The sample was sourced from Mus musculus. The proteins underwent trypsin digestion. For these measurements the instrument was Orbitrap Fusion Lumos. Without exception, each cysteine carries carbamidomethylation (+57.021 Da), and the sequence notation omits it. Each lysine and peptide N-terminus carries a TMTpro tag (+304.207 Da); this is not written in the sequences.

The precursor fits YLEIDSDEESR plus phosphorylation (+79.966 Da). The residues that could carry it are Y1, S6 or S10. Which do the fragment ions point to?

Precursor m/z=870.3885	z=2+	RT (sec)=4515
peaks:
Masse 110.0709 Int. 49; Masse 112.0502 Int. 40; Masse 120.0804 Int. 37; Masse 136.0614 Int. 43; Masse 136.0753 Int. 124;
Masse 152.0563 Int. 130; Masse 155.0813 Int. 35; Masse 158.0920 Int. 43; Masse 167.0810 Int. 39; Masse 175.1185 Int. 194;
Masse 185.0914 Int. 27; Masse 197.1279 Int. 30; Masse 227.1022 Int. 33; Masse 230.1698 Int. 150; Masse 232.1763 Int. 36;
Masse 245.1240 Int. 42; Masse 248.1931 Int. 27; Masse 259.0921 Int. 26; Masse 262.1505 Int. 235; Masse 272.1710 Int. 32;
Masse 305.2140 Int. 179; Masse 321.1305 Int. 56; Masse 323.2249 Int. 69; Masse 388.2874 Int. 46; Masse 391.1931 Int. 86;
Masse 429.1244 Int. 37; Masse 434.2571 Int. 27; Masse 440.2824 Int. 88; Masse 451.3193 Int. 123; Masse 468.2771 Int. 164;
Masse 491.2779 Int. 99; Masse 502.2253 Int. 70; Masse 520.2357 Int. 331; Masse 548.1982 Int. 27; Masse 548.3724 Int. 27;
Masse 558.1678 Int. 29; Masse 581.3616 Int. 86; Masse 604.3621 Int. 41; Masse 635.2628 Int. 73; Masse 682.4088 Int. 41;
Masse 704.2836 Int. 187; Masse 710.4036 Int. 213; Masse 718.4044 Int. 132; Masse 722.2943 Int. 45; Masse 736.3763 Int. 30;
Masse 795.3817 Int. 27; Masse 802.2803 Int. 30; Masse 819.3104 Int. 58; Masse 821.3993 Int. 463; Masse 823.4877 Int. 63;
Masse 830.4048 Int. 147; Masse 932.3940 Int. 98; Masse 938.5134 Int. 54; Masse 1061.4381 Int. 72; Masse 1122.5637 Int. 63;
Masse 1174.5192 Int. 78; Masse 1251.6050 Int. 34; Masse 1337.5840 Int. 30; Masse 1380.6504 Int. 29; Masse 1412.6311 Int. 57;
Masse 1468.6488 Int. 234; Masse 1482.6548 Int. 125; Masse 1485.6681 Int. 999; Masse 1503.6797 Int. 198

The site turns out to be S6: YLEIDS[+79.9663]DEESR. Putting the modification on S6 matches y2+ at 262.1505, y3+ at 391.1931 and y4+ at 520.2357; putting it on S10 does not. Putting the modification on S6 matches b1+ at 468.2771, b2+ at 581.3616 and b3+ at 710.4036; putting it on Y1 does not.

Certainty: very high
Peak assignments: immonium Y = 136.0753, y1-NH3+ = 158.0920, y1+ = 175.1185, y2-NH3+ = 245.1240, int EE = 259.0921, y2+ = 262.1505, whole tag = 305.2140, y3+ = 391.1931, a1+ = 440.2824, b1+ = 468.2771, y4-H2O+ = 502.2253, y4+ = 520.2357, b2+ = 581.3616, y5+ = 635.2628, a3+ = 682.4088, y6-H3PO4+ = 704.2836, b3+ = 710.4036, y7-H3PO4+ = 819.3104, parent-H3PO4++ = 821.3993, b4+ = 823.4877, y8-H3PO4+ = 932.3940, b5+ = 938.5134, y9-H3PO4+ = 1061.4381, b7-H3PO4+ = 1122.5637, y10-H3PO4+ = 1174.5192, b8-H3PO4+ = 1251.6050, b9-H3PO4+ = 1380.6504